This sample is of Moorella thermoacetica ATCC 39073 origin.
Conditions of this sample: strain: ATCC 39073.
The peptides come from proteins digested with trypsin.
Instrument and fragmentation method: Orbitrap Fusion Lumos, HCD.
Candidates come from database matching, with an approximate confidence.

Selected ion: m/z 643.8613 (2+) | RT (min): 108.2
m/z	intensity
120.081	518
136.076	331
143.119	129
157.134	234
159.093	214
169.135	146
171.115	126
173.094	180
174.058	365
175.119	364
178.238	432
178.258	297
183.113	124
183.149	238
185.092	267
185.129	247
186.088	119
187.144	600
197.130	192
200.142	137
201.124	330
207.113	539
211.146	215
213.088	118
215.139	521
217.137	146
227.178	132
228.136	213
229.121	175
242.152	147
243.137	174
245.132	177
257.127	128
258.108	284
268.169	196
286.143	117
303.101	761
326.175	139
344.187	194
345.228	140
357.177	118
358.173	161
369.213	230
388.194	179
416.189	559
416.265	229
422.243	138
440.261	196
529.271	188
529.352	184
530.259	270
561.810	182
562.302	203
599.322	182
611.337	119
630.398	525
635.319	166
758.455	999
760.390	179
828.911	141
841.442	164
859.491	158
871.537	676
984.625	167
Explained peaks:
ion	m/z
b1	174.058
y1	175.119
internal-AAV	242.152
b2	303.101
y3	345.228
a3	388.194
b3	416.189
y4	416.265
b4	529.271
y5	529.352
y6	630.398
y7	758.455
y8	871.537
y9	984.625
Candidates:
  [Acetyl]-MELLQTIAAVR - firm
Formula: C56H99N15O17S | Calculated mass: 1285.7064 Da | Measured neutral mass: 1285.708 Da | Stretches of unproven order: A9-V10